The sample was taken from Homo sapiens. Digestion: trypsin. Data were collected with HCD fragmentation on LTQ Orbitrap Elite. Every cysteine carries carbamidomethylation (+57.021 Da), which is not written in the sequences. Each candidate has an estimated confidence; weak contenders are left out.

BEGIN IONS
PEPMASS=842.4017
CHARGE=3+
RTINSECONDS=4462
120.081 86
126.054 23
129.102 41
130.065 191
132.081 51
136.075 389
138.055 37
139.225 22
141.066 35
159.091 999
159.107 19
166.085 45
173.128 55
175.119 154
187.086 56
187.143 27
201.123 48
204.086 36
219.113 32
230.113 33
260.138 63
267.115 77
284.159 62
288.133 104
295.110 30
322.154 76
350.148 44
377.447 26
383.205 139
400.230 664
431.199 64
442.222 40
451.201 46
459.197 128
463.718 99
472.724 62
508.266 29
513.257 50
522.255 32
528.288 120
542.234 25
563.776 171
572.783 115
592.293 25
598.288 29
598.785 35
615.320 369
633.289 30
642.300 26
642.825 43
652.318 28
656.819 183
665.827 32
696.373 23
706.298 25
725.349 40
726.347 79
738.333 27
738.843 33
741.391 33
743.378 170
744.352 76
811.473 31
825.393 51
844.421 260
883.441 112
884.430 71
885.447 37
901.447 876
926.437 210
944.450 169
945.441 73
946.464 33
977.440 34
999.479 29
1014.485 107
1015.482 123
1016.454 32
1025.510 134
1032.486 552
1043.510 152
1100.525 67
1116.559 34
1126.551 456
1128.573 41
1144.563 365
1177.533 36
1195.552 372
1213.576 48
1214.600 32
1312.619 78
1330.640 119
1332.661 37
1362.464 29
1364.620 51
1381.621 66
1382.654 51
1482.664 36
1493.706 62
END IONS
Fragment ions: 175.119 -> y1+ +R, 400.230 -> y3+ +PQ, 528.288 -> y4+ +Q, 615.320 -> y5+ +S, 743.378 -> y6+ +Q, 844.421 -> y7+ +T, 901.447 -> y8+ +G, 1032.486 -> y9+ +M, 1195.552 -> y10+ +Y, 598.288 -> y10++, 1381.621 -> y11+ +W, 1482.664 -> y12+ +T, 459.197 -> b4+, 944.450 -> b9+, 472.724 -> b9++, 1043.510 -> b10+ +V, 522.255 -> b10++, 1144.563 -> b11+ +T, 572.783 -> b11++, 1330.640 -> b12+ +W, 665.827 -> b12++, 1493.706 -> b13+ +Y, 383.205 -> y3-NH3+, 726.347 -> y6-NH3+, 883.441 -> y8-H2O+, 884.430 -> y8-NH3+, 442.222 -> y8-H2O++, 1014.485 -> y9-H2O+, 1177.533 -> y10-H2O+, 1364.620 -> y11-NH3+, 141.066 -> b2-H2O+, 825.393 -> b8-H2O+, 926.437 -> b9-H2O+, 463.718 -> b9-H2O++, 1025.510 -> b10-H2O+, 513.257 -> b10-H2O++, 1126.551 -> b11-H2O+, 563.776 -> b11-H2O++, 1312.619 -> b12-H2O+, 656.819 -> b12-H2O++, 1116.559 -> a11+, 173.128 -> internal VT-CO, 201.123 -> internal VT, 230.113 -> internal TQ, 260.138 -> internal TW-CO, 267.115 -> internal YM-CO, 288.133 -> internal TW, 295.110 -> internal YM, 322.154 -> internal WY-CO, 350.148 -> internal WY, 136.075 -> immonium Y, 159.091 -> immonium W, 598.785 -> y10++ 13C, 1015.482 -> y9-H2O+ 13C
Sequence: TGYHPTSVTVTWYMGTQSQPQR
Probability: 0.99
Molecular formula: C111H165N31O35S; Mass error: +1.1 ppm; Intensity explained: 83%; Specificity: one end was not made by the enzyme; Order taken from the database: T1-H4, P5-T9, P20-Q21